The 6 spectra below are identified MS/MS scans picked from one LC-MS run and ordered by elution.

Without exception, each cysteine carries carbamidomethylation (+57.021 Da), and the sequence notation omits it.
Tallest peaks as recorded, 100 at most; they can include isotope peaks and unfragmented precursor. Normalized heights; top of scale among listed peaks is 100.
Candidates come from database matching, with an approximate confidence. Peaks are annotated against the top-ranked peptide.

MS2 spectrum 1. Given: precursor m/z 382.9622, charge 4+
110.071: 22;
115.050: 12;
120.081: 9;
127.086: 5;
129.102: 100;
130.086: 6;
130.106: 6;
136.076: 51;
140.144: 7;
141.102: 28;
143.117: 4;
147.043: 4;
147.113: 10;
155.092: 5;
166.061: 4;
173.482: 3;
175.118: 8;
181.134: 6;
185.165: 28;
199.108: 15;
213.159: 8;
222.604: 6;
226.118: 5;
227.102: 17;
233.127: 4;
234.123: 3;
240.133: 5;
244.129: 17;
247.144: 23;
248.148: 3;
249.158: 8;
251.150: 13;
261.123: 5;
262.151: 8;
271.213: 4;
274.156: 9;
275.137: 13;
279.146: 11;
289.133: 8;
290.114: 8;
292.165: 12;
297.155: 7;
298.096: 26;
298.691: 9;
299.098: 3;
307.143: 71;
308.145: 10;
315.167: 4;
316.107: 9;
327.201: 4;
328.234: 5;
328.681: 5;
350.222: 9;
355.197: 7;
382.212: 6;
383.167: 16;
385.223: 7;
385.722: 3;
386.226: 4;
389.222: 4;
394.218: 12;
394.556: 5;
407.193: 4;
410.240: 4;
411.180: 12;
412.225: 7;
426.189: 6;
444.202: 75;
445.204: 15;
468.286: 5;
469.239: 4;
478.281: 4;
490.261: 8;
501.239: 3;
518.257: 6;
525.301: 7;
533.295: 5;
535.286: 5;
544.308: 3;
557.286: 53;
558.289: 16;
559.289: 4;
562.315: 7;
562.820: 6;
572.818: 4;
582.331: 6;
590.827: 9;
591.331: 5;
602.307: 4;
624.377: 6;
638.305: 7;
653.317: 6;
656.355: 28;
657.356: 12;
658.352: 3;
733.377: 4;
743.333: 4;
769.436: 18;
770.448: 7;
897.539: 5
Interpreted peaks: imm(H) (110.071); y1-H2O (129.102); y1-NH3 (130.086); y1-H2O M+1 (130.106); imm(Y) (136.076); y1 (147.113); y3(2+) (222.604); b2-H2O (274.156); b2-NH3 (275.137); y4(2+) (279.146); y2-H2O (289.133); y2-NH3 (290.114); b2 (292.165); y2 (307.143); y2 M+1 (308.145); y5(2+) (328.681); y6(2+) (385.223); y6(2+) M+1 (385.722); b3 (389.222); int IHC (411.180); y3-H2O (426.189); y3 (444.202); y3 M+1 (445.204); int PEK[+114.0429] (469.239); b4-NH3 (501.239); b4 (518.257); y4 (557.286); y4 M+1 (558.289); y4 M+2 (559.289); y5 (656.355); y5 M+1 (657.356); y6 (769.436)
Proposed peptide: KYPEK[+114.0429]LVIHCK
Est. probability: 95%
Formula: C69H113N19O18S | Precursor error: -2.3 ppm | Taxon: Mus musculus

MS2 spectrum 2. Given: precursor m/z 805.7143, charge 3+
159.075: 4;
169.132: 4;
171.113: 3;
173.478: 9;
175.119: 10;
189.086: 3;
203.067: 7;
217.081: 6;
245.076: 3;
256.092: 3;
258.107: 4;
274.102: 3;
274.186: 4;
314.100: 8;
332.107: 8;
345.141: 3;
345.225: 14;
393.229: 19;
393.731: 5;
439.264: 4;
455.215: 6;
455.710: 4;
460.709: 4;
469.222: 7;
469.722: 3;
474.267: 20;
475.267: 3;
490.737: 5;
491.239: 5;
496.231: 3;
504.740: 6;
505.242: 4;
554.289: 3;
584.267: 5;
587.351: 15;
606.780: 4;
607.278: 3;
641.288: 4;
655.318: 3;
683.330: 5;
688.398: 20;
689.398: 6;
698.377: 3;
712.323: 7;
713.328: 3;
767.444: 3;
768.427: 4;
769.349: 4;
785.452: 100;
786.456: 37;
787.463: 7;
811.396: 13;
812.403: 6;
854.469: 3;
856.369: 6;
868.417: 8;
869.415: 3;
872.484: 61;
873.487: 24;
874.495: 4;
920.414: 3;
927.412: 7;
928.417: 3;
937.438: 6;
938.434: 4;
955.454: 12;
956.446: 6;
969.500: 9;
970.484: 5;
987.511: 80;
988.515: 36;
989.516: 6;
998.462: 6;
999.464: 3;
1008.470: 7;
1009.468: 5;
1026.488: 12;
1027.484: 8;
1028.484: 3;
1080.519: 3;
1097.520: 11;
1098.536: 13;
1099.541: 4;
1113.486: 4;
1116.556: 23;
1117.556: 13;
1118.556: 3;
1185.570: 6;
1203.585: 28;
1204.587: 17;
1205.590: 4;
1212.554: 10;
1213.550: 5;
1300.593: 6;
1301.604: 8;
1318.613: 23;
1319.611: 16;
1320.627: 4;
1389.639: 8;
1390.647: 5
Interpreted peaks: int SA (159.075); a2 (169.132); int AV (171.113); y1 (175.119); int SE-CO (189.086); int DS (203.067); int SE (217.081); int DE (245.076); int ADS-H2O (256.092); int EQ (258.107); int ADS (274.102); y2 (274.186); int DSE-H2O (314.100); int DSE (332.107); int SAAD (345.141); y3 (345.225); y7(2+) (393.229); y7(2+) M+1 (393.731); b3 (439.264); b8-H2O(2+) (469.222); b8-H2O(2+) M+1 (469.722); y4 (474.267); y4 M+1 (475.267); b9-H2O(2+) (504.740); b9-H2O(2+) M+1 (505.242); b4 (554.289); int PK[+114.0429]DE (584.267); y5 (587.351); b11(2+) (606.780); b11(2+) M+1 (607.278); b12-H2O(2+) (641.288); b5 (683.330); y6 (688.398); y6 M+1 (689.398); int PK[+114.0429]DEQ (712.323); int PK[+114.0429]DEQ M+1 (713.328); y7-H2O (767.444); y7-NH3 (768.427); int PK[+114.0429]DEQG (769.349); y7 (785.452); y7 M+1 (786.456); y7 M+2 (787.463); b6 (811.396); b6 M+1 (812.403); y8-H2O (854.469); b7 (868.417); b7 M+1 (869.415); y8 (872.484); y8 M+1 (873.487); y8 M+2 (874.495); b8-H2O (937.438); b8-H2O M+1 (938.434); b8 (955.454); y9-H2O (969.500); y9-NH3 (970.484); y9 (987.511); y9 M+1 (988.515); y9 M+2 (989.516); b9-H2O (1008.470); b9-H2O M+1 (1009.468); b9 (1026.488); b9 M+1 (1027.484); b9 M+2 (1028.484); b10 (1097.520); y10-H2O (1098.536); y10-H2O M+1 (1099.541); y10 (1116.556); y10 M+1 (1117.556); y10 M+2 (1118.556); y11-H2O (1185.570); y11 (1203.585); y11 M+1 (1204.587); y11 M+2 (1205.590); b11 (1212.554); b11 M+1 (1213.550); y12-H2O (1300.593); y12-NH3 (1301.604); y12 (1318.613); y12 M+1 (1319.611); y13 (1389.639); y13 M+1 (1390.647)
Proposed peptide: VPK[+114.0429]DEQGSAADSEDSPTIEAVR
Est. probability: 95%
Formula: C98H159N29O42 | Precursor error: +0.6 ppm | Taxon: Mus musculus

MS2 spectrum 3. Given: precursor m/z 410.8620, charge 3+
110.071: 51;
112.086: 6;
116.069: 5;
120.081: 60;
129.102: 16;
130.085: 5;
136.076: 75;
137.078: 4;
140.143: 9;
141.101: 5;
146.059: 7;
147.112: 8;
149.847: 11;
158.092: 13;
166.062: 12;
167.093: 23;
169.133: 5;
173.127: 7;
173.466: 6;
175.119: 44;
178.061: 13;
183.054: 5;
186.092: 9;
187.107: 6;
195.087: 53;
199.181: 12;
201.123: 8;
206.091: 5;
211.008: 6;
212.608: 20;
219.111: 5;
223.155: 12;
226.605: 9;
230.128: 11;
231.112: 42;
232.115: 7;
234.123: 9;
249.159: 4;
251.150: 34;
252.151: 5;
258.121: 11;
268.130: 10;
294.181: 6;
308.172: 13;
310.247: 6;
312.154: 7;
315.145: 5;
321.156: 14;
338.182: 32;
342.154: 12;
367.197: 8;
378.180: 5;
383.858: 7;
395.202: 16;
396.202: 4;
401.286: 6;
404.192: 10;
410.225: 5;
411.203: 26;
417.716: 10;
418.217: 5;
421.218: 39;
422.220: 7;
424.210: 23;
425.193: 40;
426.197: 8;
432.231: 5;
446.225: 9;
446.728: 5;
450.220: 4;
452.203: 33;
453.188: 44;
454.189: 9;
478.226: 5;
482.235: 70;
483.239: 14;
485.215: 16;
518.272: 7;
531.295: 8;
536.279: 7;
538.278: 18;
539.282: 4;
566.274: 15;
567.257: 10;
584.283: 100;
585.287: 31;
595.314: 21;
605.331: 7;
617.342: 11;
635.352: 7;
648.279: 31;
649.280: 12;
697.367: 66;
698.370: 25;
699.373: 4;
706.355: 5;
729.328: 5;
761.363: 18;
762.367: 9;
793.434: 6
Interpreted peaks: imm(H) (110.071); imm(R-NH3) (112.086); imm(F) (120.081); imm(Y) (136.076); imm(Y) M+1 (137.078); y1-NH3 (158.092); y1 (175.119); b4-H2O(2+) (226.605); b2-H2O (258.121); int GHI (308.172); b3-H2O (315.145); y2-NH3 (321.156); y2 (338.182); int FGH (342.154); y3-CH4SO (421.218); y3-CH4SO M+1 (422.220); y7-CH4SO(2+) (446.225); y7-CH4SO(2+) M+1 (446.728); b4-H2O (452.203); b4-NH3 (453.188); b4-NH3 M+1 (454.189); y7(2+) (478.226); y3 (485.215); b5-NH3 (566.274); y4-CH4SO (584.283); y4-CH4SO M+1 (585.287); y4 (648.279); y4 M+1 (649.280); y5-CH4SO (697.367); y5-CH4SO M+1 (698.370); y5-CH4SO M+2 (699.373); b6-NH3 (729.328); y5 (761.363); y5 M+1 (762.367)
Proposed peptide: QFGHIYM[+15.9949]YR
Est. probability: 99%
Formula: C57H79N15O14S | Precursor error: -0.8 ppm | Taxon: Mus musculus

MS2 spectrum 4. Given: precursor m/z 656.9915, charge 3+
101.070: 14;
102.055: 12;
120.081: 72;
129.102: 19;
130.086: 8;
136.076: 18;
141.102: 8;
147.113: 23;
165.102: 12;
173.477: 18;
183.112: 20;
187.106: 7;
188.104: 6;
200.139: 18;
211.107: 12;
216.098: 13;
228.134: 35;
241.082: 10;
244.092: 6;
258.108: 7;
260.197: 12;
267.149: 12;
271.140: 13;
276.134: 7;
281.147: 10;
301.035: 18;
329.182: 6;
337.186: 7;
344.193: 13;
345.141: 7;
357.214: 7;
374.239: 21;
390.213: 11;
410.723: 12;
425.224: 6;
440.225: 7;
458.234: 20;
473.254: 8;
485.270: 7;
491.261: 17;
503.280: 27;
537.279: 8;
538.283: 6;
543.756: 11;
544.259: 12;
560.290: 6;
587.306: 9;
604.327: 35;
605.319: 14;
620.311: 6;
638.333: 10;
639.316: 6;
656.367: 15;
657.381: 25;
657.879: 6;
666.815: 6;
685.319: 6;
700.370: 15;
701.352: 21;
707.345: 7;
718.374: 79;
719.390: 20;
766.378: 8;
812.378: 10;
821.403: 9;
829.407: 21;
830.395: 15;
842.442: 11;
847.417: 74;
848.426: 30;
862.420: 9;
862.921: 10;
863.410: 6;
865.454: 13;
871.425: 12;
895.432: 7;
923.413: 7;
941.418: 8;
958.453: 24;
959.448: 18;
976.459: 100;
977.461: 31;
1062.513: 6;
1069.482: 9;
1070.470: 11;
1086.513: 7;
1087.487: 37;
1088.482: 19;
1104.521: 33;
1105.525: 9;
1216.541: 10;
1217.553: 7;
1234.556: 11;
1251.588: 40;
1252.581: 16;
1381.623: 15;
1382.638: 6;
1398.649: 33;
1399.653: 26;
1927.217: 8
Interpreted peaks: imm(Q) (101.070); imm(E) (102.055); imm(F) (120.081); y1-H2O (129.102); y1-NH3 (130.086); y1 (147.113); int NT-CO (188.104); a2 (200.139); b2-NH3 (211.107); int NT (216.098); b2 (228.134); int EN (244.092); int QE (258.108); y2 (260.197); int FQ (276.134); b3 (329.182); int TK[+114.0429] (344.193); int ENT (345.141); y3-NH3 (357.214); y3 (374.239); int K[+114.0429]F (390.213); int NTK[+114.0429]-H2O (440.225); int NTK[+114.0429] (458.234); y4-H2O (485.270); int TK[+114.0429]F (491.261); y4 (503.280); int K[+114.0429]FF (537.279); y9-H2O(2+) (543.756); y9-H2O(2+) M+1 (544.259); y5-NH3 (587.306); y5 (604.327); int TK[+114.0429]FF (638.333); b5-H2O (700.370); b5-NH3 (701.352); y6 (718.374); y12-NH3(2+) (812.378); y7-H2O (829.407); y7-NH3 (830.395); y7 (847.417); y7 M+1 (848.426); y13-H2O(2+) (862.420); y13-H2O(2+) M+1 (862.921); b6 (865.454); y13(2+) (871.425); y8-H2O (958.453); y8-H2O M+1 (959.448); y8 (976.459); y8 M+1 (977.461); y9-H2O (1086.513); y9-NH3 (1087.487); y9-NH3 M+1 (1088.482); y9 (1104.521); y9 M+1 (1105.525); b9-NH3 (1234.556); b9 (1251.588); b9 M+1 (1252.581); y11-NH3 (1381.623); y11-NH3 M+1 (1382.638); y11 (1398.649); y11 M+1 (1399.653)
Proposed peptide: INTK[+114.0429]FFQEENTENLK
Est. probability: 99%
Formula: C86H133N23O30 | Precursor error: -3.1 ppm | Taxon: Mus musculus

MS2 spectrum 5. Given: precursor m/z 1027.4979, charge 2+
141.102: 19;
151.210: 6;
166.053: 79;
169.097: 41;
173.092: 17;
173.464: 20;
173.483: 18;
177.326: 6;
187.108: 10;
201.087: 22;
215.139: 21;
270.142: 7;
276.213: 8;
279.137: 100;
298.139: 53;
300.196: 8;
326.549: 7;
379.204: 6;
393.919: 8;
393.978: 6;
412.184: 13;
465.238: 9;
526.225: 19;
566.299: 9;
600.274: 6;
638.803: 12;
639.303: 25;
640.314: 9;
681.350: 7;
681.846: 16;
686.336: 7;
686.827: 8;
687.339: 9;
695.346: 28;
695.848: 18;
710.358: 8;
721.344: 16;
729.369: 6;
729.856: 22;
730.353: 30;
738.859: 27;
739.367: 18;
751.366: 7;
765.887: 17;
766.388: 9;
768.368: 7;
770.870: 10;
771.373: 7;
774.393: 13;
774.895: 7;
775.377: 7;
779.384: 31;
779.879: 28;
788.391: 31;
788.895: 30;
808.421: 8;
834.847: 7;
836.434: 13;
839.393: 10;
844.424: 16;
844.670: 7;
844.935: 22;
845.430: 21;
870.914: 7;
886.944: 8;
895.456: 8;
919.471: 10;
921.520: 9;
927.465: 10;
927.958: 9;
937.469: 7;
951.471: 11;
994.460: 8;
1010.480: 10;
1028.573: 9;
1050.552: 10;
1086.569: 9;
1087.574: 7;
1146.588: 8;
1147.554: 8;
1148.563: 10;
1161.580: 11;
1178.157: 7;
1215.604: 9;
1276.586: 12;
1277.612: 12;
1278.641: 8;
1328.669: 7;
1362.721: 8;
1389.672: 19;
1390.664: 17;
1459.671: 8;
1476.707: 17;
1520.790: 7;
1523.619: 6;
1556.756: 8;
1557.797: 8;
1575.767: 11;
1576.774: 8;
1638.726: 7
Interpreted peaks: y1 (166.053); a2 (173.092); b2 (201.087); y2-CH4SO (215.139); a3 (270.142); y2 (279.137); b3 (298.139); int PAEN (412.184); y4 (465.238); int PAENN (526.225); b8 (839.393); y7 (844.424); y15-CH4SO(2+) (895.456); y15(2+) (927.465); y8 (1086.569); y8 M+1 (1087.574); y9 (1215.604)
Proposed peptide: AEPAENNLEK[+114.0429]HELSVIM[+15.9949]
Est. probability: 99%
Formula: C86H140N24O32S | Precursor error: +1.3 ppm | Taxon: Mus musculus

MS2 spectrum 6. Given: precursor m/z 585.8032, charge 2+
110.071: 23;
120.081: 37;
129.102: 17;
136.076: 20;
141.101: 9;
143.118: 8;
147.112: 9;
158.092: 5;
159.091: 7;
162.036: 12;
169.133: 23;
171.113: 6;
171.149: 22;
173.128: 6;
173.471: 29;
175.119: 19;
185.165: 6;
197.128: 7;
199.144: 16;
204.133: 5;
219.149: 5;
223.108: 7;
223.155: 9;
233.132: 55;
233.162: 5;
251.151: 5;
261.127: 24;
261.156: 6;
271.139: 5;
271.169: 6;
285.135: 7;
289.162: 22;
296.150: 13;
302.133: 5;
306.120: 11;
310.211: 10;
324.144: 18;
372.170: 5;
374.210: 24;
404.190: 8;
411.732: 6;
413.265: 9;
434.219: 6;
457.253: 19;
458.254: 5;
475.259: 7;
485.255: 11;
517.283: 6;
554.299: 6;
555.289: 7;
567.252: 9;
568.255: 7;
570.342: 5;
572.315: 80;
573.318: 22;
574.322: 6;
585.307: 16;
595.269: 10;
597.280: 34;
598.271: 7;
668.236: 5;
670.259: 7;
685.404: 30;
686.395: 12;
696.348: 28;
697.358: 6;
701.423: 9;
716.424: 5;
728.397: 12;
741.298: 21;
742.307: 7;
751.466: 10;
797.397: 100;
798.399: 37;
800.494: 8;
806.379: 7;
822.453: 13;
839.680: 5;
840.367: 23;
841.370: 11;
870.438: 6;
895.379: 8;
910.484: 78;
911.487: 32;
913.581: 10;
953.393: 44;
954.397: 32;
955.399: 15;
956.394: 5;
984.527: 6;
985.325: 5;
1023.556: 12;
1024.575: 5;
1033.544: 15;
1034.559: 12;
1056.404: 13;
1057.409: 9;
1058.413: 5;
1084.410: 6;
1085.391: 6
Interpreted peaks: imm(Y) (136.076); y1-NH3 (158.092); y1 (175.119); b2-CH4SO (197.128); a2 (233.132); b2 (261.127); b3-CH4SO (310.211); b3 (374.210); y3 (434.219); b4-H2O (457.253); b4-H2O M+1 (458.254); b4 (475.259); y4 (597.280); y5 (696.348); y6 (797.397); y6 M+1 (798.399); y7 (910.484); y7 M+1 (911.487); y8 (1023.556)
Proposed peptide: M[+15.9949]LLTVYCVR
Est. probability: 98%
Formula: C51H87N13O14S2 | Precursor error: -1.6 ppm

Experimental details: The origin of the sample is Mus musculus. Sample conditions: material: liver tissue; health: tumour-adjacent tissue. Protease for the digest: trypsin. For these measurements the instrument was Orbitrap Fusion and fragmentation was done by HCD.